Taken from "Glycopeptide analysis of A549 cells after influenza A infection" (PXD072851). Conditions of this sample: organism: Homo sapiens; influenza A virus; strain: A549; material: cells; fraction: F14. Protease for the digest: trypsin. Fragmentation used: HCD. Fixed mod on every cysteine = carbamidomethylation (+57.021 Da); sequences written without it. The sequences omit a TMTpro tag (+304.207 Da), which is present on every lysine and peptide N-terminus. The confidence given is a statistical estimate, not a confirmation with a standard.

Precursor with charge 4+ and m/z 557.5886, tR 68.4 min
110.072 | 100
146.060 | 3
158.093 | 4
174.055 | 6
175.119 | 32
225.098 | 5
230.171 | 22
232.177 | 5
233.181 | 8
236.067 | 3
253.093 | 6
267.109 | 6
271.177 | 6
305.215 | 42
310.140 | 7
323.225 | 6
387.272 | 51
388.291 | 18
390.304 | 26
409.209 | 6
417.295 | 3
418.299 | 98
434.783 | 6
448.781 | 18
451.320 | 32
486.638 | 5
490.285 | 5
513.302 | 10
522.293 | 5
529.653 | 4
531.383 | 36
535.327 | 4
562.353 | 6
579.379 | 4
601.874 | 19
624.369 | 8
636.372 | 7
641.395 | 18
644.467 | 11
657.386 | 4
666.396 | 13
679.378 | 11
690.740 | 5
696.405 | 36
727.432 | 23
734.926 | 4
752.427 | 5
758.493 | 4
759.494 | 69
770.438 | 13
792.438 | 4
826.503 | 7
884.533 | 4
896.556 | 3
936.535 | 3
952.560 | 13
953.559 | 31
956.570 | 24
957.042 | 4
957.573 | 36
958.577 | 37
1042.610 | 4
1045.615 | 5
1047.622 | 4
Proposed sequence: ILLDHEKEW(kyn)K (90%)
Modified residues: oxidation to kynurenine on W9; Calculated mass: 2226.3194 Da; Explained intensity: 55%; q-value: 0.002; Protein's organism: Homo sapiens; Measured neutral mass: 2226.325 Da; Order not fixed by the main ion series: none
What each peak is: imm H at 110.07, b1 at 418.30, b4 at 759.49, intact tag at 305.22, b2 at 531.38, y1 at 451.32, a1 at 390.30, y4++ at 601.87, b5++ at 448.78, y2 at 641.40, y3 at 770.44, y5++ at 666.40, b3 at 644.47, b6++ at 513.30, y2-NH3 at 624.37, internal EK at 562.35, internal HE at 267.11, internal DH at 253.09, y6+++ at 490.29, b7+++ at 486.64, y3-H2O at 752.43, internal DH-CO at 225.10, y6++ at 734.93, b8+++ at 529.65, y5-H2O++ at 657.39, y7++ at 792.44, b5 at 896.56